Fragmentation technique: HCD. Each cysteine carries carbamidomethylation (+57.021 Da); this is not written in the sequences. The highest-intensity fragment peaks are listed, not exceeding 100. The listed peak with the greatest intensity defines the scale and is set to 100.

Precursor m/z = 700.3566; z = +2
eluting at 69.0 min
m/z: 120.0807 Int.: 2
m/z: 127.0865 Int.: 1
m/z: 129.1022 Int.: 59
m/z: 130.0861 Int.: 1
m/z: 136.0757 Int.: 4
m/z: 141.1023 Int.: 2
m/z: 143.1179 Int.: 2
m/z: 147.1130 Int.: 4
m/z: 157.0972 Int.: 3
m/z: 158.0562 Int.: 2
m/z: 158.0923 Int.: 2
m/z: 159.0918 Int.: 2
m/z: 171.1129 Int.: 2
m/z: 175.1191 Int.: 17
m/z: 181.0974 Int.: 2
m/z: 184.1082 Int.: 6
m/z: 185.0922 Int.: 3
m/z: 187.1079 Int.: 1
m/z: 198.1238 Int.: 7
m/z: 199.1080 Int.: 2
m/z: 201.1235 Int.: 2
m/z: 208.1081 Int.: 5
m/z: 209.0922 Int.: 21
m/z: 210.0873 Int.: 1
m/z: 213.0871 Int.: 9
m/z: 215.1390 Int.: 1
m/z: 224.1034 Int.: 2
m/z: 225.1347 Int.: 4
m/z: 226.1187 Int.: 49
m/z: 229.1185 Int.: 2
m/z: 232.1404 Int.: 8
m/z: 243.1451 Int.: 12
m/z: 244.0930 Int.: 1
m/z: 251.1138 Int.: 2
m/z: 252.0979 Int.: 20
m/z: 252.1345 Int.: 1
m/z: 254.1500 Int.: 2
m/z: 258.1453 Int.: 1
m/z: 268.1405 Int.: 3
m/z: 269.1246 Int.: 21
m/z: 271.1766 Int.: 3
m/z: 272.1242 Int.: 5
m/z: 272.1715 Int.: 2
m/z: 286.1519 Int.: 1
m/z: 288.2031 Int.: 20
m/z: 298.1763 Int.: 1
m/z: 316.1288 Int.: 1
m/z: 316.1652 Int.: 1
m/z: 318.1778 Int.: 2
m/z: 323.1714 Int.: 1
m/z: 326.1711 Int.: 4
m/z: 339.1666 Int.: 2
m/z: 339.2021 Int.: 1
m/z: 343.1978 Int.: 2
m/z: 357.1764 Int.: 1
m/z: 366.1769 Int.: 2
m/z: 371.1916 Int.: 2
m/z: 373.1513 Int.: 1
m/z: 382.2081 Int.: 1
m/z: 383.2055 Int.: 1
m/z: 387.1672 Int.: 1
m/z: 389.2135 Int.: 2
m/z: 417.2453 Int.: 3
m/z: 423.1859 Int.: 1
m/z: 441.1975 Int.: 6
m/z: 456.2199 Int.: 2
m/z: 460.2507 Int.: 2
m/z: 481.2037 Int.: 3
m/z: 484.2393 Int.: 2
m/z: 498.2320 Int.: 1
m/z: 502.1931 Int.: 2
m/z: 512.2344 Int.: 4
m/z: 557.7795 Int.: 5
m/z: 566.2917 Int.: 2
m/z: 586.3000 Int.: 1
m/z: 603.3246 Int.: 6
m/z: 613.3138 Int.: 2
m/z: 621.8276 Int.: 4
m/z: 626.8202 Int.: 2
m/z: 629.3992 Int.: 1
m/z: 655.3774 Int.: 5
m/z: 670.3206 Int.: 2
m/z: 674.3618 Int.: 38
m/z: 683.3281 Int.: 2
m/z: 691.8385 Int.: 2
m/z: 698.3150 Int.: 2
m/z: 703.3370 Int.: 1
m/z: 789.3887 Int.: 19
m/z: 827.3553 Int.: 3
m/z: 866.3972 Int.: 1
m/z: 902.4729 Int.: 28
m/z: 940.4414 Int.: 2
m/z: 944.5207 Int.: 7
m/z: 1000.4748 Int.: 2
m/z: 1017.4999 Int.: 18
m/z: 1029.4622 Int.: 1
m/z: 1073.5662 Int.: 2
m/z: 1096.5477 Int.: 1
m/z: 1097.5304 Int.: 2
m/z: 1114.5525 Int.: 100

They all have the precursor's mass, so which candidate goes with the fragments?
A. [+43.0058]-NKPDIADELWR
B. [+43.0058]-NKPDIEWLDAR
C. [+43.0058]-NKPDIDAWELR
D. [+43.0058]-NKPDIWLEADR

The answer is C, [+43.0058]-NKPDIDAWELR.

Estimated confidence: almost certain, 99%
Peak labels: 158.0562 = b1, 158.0923 = y1-17, 159.0918 = Imm-W, 175.1191 = y1, 185.0922 = int(PD-28), 201.1235 = int(DI-28), 213.0871 = int(PD), 229.1185 = int(DI), 268.1405 = b2-18, 269.1246 = b2-17, 271.1766 = y2-17, 286.1519 = b2, 288.2031 = y2, 316.1288 = int(WE), 326.1711 = int(PDI), 366.1769 = b3-17, 373.1513 = int(DAW), 383.2055 = b3, 387.1672 = int(AWE), 417.2453 = y3, 441.1975 = int(PDID), 481.2037 = b4-17, 498.2320 = b4, 502.1931 = int(DAWE), 512.2344 = int(PDIDA), 557.7795 = y9^2, 586.3000 = y4-17, 603.3246 = y4, 613.3138 = y10-17^2, 621.8276 = y10^2, 674.3618 = y5, 691.8385 = precursor-17^2, 698.3150 = int(PDIDAW), 789.3887 = y6, 902.4729 = y7, 1000.4748 = y8-17, 1017.4999 = y8, 1096.5477 = y9-18, 1097.5304 = y9-17, 1114.5525 = y9